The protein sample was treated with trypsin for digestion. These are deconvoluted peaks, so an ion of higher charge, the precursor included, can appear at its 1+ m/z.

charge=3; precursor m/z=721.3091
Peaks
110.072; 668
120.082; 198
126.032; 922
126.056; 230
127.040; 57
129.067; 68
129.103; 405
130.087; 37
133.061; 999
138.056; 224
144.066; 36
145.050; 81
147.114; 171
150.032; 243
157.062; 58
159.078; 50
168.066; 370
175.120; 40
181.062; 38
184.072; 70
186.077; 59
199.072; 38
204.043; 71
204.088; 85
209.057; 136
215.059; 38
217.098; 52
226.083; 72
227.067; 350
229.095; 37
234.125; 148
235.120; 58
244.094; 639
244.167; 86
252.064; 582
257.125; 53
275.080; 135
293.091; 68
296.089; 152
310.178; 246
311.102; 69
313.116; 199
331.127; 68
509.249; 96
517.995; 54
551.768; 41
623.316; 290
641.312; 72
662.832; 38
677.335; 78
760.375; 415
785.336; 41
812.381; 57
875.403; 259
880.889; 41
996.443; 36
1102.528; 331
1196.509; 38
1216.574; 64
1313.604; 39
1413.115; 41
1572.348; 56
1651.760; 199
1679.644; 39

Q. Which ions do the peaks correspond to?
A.
| m/z | ion |
|---|---|
| 147.11 | y1 |
| 310.18 | y2 |
| 623.32 | y5 |
| 760.38 | y6 |
| 875.40 | y7 |
| 1102.53 | y10 |
| 551.77 | y10^2 |
| 1216.57 | y11 |
| 880.89 | y16^2 |
| 244.09 | b2 |
| 331.13 | b3 |
| 129.10 | y1-18 |
| 130.09 | y1-17 |
| 226.08 | b2-18 |
| 227.07 | b2-17 |
| 313.12 | b3-18 |
| 229.10 | internal-NGG |
| 110.07 | imm(H) |

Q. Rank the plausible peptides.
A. DQSADSNNNNGGIDHGQQYK (firm)

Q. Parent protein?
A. Kinesin motor domain-containing protein (A0A913WUR2), residues 423 to 442; it is shared, with other genes numbering 1.

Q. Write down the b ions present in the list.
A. b2 and b3.

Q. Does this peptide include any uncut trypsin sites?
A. No missed sites.

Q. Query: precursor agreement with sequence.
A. Error -0.1 ppm vs. calculated m/z 721.3092.